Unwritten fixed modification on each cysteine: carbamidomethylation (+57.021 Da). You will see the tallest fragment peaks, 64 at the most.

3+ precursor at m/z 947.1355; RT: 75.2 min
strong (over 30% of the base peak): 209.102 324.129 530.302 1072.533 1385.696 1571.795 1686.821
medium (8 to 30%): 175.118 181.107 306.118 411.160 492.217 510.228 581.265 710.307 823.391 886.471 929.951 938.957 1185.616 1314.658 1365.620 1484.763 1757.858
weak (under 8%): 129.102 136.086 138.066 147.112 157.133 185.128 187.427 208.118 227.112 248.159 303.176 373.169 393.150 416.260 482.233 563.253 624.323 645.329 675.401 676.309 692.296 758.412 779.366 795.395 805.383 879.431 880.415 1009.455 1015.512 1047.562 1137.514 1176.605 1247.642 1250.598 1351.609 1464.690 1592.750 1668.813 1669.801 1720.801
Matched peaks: y1 +K 147.11; y2 +T 248.16; y6 675.40; y9 +EDK 1047.56; y10 +E 1176.61; y11 +A 1247.64; y11++ 624.32; b2 +AL 185.13; b7 779.37; b12 1351.61; b12++ 676.31; b13 +L 1464.69; b14 +Q 1592.75; y1-H2O 129.10; b15-H2O++ 823.39; a2 157.13
Putative peptide: ALQEAHQ(+0.98)QTLDDLQAEEDKVNTLTK
How sure: 50%
Competing matches: ALQ(+0.98)EAHQQTLDDLQAEEDKVNTLTK 30%
The fragments leave the site open.
Precursor neutral mass: 2838.385 Da

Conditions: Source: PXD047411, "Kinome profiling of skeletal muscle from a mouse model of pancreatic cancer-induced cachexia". This sample is of Mus musculus origin. The digest was prepared with trypsin. Fragmentation: HCD; instrument: Q Exactive HF.